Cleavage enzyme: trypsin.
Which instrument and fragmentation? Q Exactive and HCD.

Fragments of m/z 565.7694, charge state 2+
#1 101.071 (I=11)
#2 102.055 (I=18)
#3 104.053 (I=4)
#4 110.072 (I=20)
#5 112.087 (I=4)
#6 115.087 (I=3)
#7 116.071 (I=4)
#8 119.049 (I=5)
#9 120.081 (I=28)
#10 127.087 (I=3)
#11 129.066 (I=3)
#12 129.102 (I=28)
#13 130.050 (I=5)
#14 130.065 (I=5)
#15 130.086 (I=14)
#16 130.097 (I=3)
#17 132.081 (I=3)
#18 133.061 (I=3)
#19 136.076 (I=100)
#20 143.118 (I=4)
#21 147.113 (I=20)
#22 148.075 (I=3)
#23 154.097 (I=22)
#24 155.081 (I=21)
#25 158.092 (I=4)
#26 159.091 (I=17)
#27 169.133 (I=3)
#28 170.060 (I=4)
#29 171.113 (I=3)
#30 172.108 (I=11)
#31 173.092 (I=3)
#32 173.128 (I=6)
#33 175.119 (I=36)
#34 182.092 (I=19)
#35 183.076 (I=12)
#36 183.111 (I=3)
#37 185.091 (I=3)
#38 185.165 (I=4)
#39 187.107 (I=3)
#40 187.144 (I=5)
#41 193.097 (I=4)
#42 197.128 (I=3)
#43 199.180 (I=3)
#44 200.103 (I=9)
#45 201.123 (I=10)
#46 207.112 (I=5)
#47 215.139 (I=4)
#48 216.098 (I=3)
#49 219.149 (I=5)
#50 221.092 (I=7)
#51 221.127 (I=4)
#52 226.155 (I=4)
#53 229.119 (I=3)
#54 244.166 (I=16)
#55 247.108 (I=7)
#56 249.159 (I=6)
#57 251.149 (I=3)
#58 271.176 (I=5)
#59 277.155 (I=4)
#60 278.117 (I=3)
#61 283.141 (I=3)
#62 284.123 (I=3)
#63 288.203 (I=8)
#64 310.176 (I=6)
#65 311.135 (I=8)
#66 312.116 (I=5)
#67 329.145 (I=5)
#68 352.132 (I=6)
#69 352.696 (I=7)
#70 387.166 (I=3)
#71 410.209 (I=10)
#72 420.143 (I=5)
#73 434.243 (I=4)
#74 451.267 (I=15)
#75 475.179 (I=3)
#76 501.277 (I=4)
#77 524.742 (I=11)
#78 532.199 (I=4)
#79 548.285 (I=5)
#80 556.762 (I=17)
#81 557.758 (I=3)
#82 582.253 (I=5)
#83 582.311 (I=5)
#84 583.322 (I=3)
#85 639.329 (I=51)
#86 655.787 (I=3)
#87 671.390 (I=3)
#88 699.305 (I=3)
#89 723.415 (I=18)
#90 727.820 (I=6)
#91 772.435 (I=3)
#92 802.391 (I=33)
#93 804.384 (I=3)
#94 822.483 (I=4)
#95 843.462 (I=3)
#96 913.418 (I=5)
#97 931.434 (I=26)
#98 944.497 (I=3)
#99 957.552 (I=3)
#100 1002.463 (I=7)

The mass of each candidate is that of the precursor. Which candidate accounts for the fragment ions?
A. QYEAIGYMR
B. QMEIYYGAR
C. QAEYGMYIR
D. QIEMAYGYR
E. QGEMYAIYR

QAEYGMYIR, candidate C.

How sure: confident, 99%
Ion assignments: 175.12 = y1, 288.20 = y2, 451.27 = y3, 582.31 = y4, 639.33 = y5, 802.39 = y6, 931.43 = y7, 1002.46 = y8, 200.10 = b2, 329.15 = b3, 158.09 = y1-NH3, 271.18 = y2-NH3, 434.24 = y3-NH3, 283.14 = y4-NH3^2, 913.42 = y7-H2O, 182.09 = b2-H2O, 183.08 = b2-NH3, 311.14 = b3-H2O, 312.12 = b3-NH3, 475.18 = b4-NH3, 532.20 = b5-NH3, 101.07 = a1, 172.11 = a2, 556.76 = parent-H2O^2, 193.10 = YG-CO internal, 221.09 = YG internal, 249.16 = YI-CO internal, 277.16 = YI internal, 352.13 = YGM internal, 102.06 = immonium E, 104.05 = immonium M, 112.09 = immonium R-NH3, 136.08 = immonium Y